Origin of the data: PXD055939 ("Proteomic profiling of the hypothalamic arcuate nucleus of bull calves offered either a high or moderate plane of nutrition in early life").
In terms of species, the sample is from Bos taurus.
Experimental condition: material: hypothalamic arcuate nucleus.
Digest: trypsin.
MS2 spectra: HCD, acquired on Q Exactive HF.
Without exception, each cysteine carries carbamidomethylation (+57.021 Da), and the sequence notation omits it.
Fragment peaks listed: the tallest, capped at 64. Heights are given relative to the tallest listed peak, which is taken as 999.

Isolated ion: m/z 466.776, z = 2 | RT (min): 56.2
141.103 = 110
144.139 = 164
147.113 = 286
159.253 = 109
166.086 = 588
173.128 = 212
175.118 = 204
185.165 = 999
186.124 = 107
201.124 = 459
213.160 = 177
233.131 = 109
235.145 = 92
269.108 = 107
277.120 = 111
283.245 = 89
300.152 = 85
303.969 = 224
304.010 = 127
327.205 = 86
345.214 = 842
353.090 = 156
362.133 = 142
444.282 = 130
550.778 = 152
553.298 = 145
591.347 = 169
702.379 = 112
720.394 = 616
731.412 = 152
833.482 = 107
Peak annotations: 185.165 a2+ | 345.214 y3+ | 720.394 y6+ | 147.113 y1+ | 213.160 b2+ | 591.347 y5+ | 444.282 y4+ | 702.379 y6-H2O+ | 277.120 internal EF | 833.482 y7+ | 327.205 y3-H2O+
Proposed peptide: VIEFVPTK - firm, 99%
PTMs: none
Calculated mass: 931.5379 Da
Bonds covered: 6 of 7
Measured neutral mass: 931.537 Da
Stretches of unproven order: P6-T7